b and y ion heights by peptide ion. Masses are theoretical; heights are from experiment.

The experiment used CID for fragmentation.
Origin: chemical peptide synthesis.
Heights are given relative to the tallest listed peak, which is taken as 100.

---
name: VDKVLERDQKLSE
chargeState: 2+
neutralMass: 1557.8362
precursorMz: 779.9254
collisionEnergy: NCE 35
ms2:
  343.20: 3  # b3
  348.18: 1  # y3
  438.23: 1  # y7(2+)
  442.27: 8  # b4
  476.27: 7  # y4
  478.26: 1  # b8(2+)
  542.29: 2  # b9(2+)
  555.35: 17  # b5
  559.30: 1  # y9(2+)
  604.33: 17  # y5
  606.34: 39  # b10(2+)
  608.83: 4  # y10(2+)
  662.88: 100  # b11(2+)
  672.88: 96  # y11(2+)
  684.39: 10  # b6
  706.40: 37  # b12(2+)
  719.36: 4  # y6
  730.39: 7  # y12(2+)
  840.49: 9  # b7
  875.46: 11  # y7
  955.52: 51  # b8
  1004.50: 13  # y8
  1083.58: 13  # b9
  1117.58: 20  # y9
  1211.67: 6  # b10
  1216.65: 10  # y10

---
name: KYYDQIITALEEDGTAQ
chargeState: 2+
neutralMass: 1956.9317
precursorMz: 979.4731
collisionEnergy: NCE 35
ms2:
  376.18: 3  # y4
  455.23: 3  # b3
  491.21: 6  # y5
  570.26: 7  # b4
  620.25: 11  # y6
  698.31: 11  # b5
  734.37: 1  # b12(2+)
  749.29: 34  # y7
  791.89: 2  # b13(2+)
  811.40: 41  # b6
  820.40: 2  # b14(2+)
  862.38: 50  # y8
  870.92: 14  # b15(2+)
  906.44: 17  # b16(2+)
  924.48: 100  # b7
  933.42: 26  # y9
  1025.53: 43  # b8
  1034.46: 55  # y10
  1096.57: 64  # b9
  1147.55: 26  # y11
  1209.65: 75  # b10
  1260.63: 4  # y12
  1338.69: 26  # b11
  1388.69: 3  # y13
  1467.74: 13  # b12
  1503.72: 2  # y14
  1582.76: 9  # b13
  1639.79: 3  # b14
  1666.78: 2  # y15
  1740.83: 10  # b15
  1811.87: 7  # b16

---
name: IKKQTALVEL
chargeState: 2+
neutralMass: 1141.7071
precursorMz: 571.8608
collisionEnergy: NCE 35
ms2:
  242.19: 11  # b2
  261.14: 14  # y2
  300.20: 4  # b5(2+)
  360.21: 10  # y3
  370.28: 6  # b3
  392.26: 5  # b7(2+)
  441.79: 33  # b8(2+)
  451.27: 5  # y8(2+)
  473.30: 16  # y4
  498.34: 31  # b4
  506.31: 79  # b9(2+)
  515.32: 50  # y9(2+)
  544.33: 24  # y5
  599.39: 14  # b5
  645.38: 11  # y6
  670.42: 31  # b6
  773.44: 6  # y7
  783.51: 50  # b7
  882.58: 100  # b8
  901.54: 41  # y8
  1011.62: 5  # b9
  1029.63: 1  # y9

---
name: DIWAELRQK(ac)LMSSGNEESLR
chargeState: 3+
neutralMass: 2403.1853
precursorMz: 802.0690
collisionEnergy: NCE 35
ms2:
  229.12: 2  # b2
  288.20: 1  # y2
  374.19: 2  # y6(2+)
  375.24: 25  # y3
  415.20: 10  # b3
  442.73: 3  # b7(2+)
  446.21: 2  # y8(2+)
  486.23: 9  # b4
  489.73: 11  # y9(2+)
  504.28: 14  # y4
  555.25: 8  # y10(2+)
  591.82: 74  # b9(2+)
  611.79: 6  # y11(2+)
  615.28: 9  # b5
  633.32: 10  # y5
  648.36: 87  # b10(2+)
  696.84: 4  # y12(2+)
  713.88: 100  # b11(2+)
  728.36: 17  # b6
  747.36: 20  # y6
  757.40: 51  # b12(2+)
  760.87: 18  # y13(2+)
  829.42: 9  # b14(2+)
  838.92: 5  # y14(2+)
  884.46: 21  # b7
  886.44: 16  # b15(2+)
  891.42: 25  # y8
  895.46: 24  # y15(2+)
  950.96: 28  # b16(2+)
  959.99: 12  # y16(2+)
  978.45: 40  # y9
  995.50: 18  # y17(2+)
  1012.52: 12  # b8
  1015.49: 38  # b17(2+)
  1059.00: 8  # b18(2+)
  1088.54: 24  # y18(2+)
  1109.49: 43  # y10
  1115.54: 22  # b19(2+)
  1145.09: 5  # y19(2+)
  1182.63: 14  # b9
  1222.57: 14  # y11
  1295.71: 12  # b10
  1392.68: 1  # y12
  1426.75: 6  # b11
  1513.78: 3  # b12

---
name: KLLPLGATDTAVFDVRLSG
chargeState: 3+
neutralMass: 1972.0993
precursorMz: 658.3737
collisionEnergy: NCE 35
ms2:
  276.16: 7  # y3
  355.27: 14  # b3
  397.21: 18  # y7(2+)
  432.26: 18  # y4
  446.75: 11  # y8(2+)
  452.32: 2  # b4
  505.80: 5  # b10(2+)
  531.32: 16  # y5
  532.79: 14  # y10(2+)
  541.32: 23  # b11(2+)
  565.41: 9  # b5
  590.30: 5  # y11(2+)
  590.85: 89  # b12(2+)
  622.43: 9  # b6
  640.83: 27  # y12(2+)
  646.35: 36  # y6
  664.38: 7  # b13(2+)
  676.35: 2  # y13(2+)
  693.47: 5  # b7
  704.86: 5  # y14(2+)
  721.90: 27  # b14(2+)
  771.43: 32  # b15(2+)
  793.42: 70  # y7
  794.51: 25  # b8
  809.93: 11  # y16(2+)
  849.48: 77  # b16(2+)
  866.47: 5  # y17(2+)
  892.49: 30  # y8
  906.02: 100  # b17(2+)
  923.01: 5  # y18(2+)
  963.53: 2  # y9
  1081.63: 11  # b11
  1180.69: 7  # b12

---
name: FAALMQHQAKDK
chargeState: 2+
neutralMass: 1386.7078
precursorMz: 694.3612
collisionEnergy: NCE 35
ms2:
  219.11: 17  # b2
  262.14: 26  # y2
  290.15: 31  # b3
  363.70: 4  # y6(2+)
  390.23: 15  # y3
  403.23: 18  # b4
  427.73: 3  # y7(2+)
  461.27: 27  # y4
  464.23: 3  # b8(2+)
  493.25: 12  # y8(2+)
  499.75: 3  # b9(2+)
  534.27: 14  # b5
  549.79: 33  # y9(2+)
  563.79: 10  # b10(2+)
  585.31: 72  # y10(2+)
  589.33: 24  # y5
  620.83: 23  # y11(2+)
  621.31: 97  # b11(2+)
  662.33: 55  # b6
  726.39: 63  # y6
  799.39: 32  # b7
  854.45: 45  # y7
  927.45: 40  # b8
  985.49: 100  # y8
  998.49: 42  # b9
  1098.57: 21  # y9
  1126.58: 40  # b10
  1169.61: 12  # y10
  1240.65: 5  # y11
  1241.61: 32  # b11

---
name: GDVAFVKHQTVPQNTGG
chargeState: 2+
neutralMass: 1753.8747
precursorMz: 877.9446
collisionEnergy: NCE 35
ms2:
  272.12: 1  # b3
  343.16: 3  # b4
  476.21: 13  # y5
  490.23: 10  # b5
  573.26: 9  # y6
  583.80: 22  # y11(2+)
  589.30: 13  # b6
  633.33: 8  # y12(2+)
  640.34: 3  # b12(2+)
  672.33: 3  # y7
  704.37: 4  # b13(2+)
  706.87: 24  # y13(2+)
  742.39: 17  # y14(2+)
  773.38: 15  # y8
  791.92: 83  # y15(2+)
  811.92: 1  # b15(2+)
  840.43: 3  # b16(2+)
  849.43: 9  # y16(2+)
  854.45: 50  # b8
  901.44: 51  # y9
  1038.50: 26  # y10
  1166.59: 100  # y11
  1265.66: 24  # y12
  1279.68: 12  # b12
  1407.74: 1  # b13
  1412.73: 5  # y13

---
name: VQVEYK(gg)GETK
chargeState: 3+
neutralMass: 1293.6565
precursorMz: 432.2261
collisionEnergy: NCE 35
ms2:
  147.11: 2  # y1
  228.13: 20  # b2
  248.16: 15  # y2
  327.20: 5  # b3
  338.68: 8  # y5(2+)
  377.20: 1  # y3
  420.22: 18  # y6(2+)
  434.22: 2  # y4
  456.25: 5  # b4
  484.74: 6  # y7(2+)
  524.26: 2  # b8(2+)
  534.27: 100  # y8(2+)
  574.78: 1  # b9(2+)
  598.30: 6  # y9(2+)
  619.31: 7  # b5
  676.36: 2  # y5
  839.43: 4  # y6

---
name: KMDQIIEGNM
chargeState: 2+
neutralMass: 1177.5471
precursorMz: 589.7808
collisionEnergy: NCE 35
ms2:
  260.14: 2  # b2
  264.10: 5  # y2
  321.12: 15  # y3
  365.20: 1  # b6(2+)
  375.17: 4  # b3
  429.72: 4  # b7(2+)
  450.17: 49  # y4
  458.23: 4  # b8(2+)
  503.23: 10  # b4
  515.26: 40  # b9(2+)
  563.25: 34  # y5
  616.31: 40  # b5
  676.33: 11  # y6
  729.40: 100  # b6
  804.39: 4  # y7
  858.44: 51  # b7
  915.46: 10  # b8
  919.42: 3  # y8
  1029.50: 21  # b9
  1050.46: 2  # y9

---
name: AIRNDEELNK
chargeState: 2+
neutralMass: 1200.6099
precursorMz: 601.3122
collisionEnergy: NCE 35
ms2:
  261.16: 29  # y2
  341.23: 7  # b3
  374.24: 30  # y3
  414.70: 4  # b7(2+)
  455.27: 4  # b4
  471.24: 5  # b8(2+)
  503.28: 25  # y4
  509.25: 5  # y8(2+)
  528.26: 3  # b9(2+)
  565.79: 4  # y9(2+)
  570.30: 74  # b5
  632.33: 36  # y5
  699.34: 46  # b6
  747.35: 3  # y6
  828.38: 100  # b7
  861.39: 7  # y7
  941.47: 96  # b8
  1017.50: 1  # y8
  1055.51: 54  # b9

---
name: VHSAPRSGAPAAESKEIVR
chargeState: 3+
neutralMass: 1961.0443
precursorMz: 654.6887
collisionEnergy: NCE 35
ms2:
  237.13: 11  # b2
  324.17: 3  # b3
  366.22: 6  # y6(2+)
  387.27: 3  # y3
  432.23: 2  # b9(2+)
  466.26: 5  # y8(2+)
  516.31: 14  # y4
  550.31: 9  # y10(2+)
  551.79: 5  # b12(2+)
  616.31: 26  # b13(2+)
  644.41: 3  # y5
  659.83: 2  # b14(2+)
  723.88: 3  # b15(2+)
  731.44: 11  # y6
  784.43: 20  # y15(2+)
  788.40: 5  # b16(2+)
  819.95: 39  # y16(2+)
  844.94: 3  # b17(2+)
  860.48: 6  # y7
  863.45: 100  # b9
  894.47: 6  # b18(2+)
  931.52: 6  # y8
  1002.56: 2  # y9
  1031.54: 2  # b11
  1099.61: 2  # y10
  1231.62: 3  # b13

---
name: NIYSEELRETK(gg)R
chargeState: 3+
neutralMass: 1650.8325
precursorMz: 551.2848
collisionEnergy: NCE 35
ms2:
  228.13: 18  # b2
  391.20: 5  # b3
  402.23: 3  # y5(2+)
  458.77: 6  # y6(2+)
  503.25: 1  # b8(2+)
  523.29: 3  # y7(2+)
  587.81: 6  # y8(2+)
  631.33: 40  # y9(2+)
  647.35: 2  # y4
  712.86: 100  # y10(2+)
  736.31: 1  # b6
  769.40: 4  # y11(2+)

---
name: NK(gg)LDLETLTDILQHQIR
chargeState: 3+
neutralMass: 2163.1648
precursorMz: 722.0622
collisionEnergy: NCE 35
ms2:
  357.19: 9  # b2
  416.26: 2  # y3
  454.28: 3  # y7(2+)
  470.27: 4  # b3
  553.32: 7  # y4
  562.31: 1  # y9(2+)
  585.30: 1  # b4
  618.86: 2  # y10(2+)
  629.32: 1  # b10(2+)
  669.38: 3  # y11(2+)
  681.38: 9  # y5
  698.38: 1  # b5
  733.90: 3  # y12(2+)
  790.44: 6  # y13(2+)
  794.46: 5  # y6
  827.43: 1  # b6
  847.96: 18  # y14(2+)
  904.50: 100  # y15(2+)
  907.55: 2  # y7
  995.53: 1  # b16(2+)
  1022.57: 2  # y8
  1025.57: 2  # y16(2+)
  1123.62: 2  # y9
  1257.63: 1  # b10

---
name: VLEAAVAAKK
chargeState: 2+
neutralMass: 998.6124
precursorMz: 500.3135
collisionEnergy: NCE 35
ms2:
  147.11: 4  # y1
  213.16: 34  # b2
  258.68: 1  # y5(2+)
  275.21: 4  # y2
  294.20: 3  # y6(2+)
  342.20: 14  # b3
  346.24: 6  # y3
  394.24: 20  # y8(2+)
  413.24: 9  # b4
  417.28: 17  # y4
  427.26: 3  # b9(2+)
  450.78: 44  # y9(2+)
  484.28: 16  # b5
  516.35: 17  # y5
  583.34: 8  # b6
  587.39: 29  # y6
  654.38: 7  # b7
  658.42: 43  # y7
  725.42: 11  # b8
  787.47: 100  # y8
  853.51: 8  # b9
  900.55: 5  # y9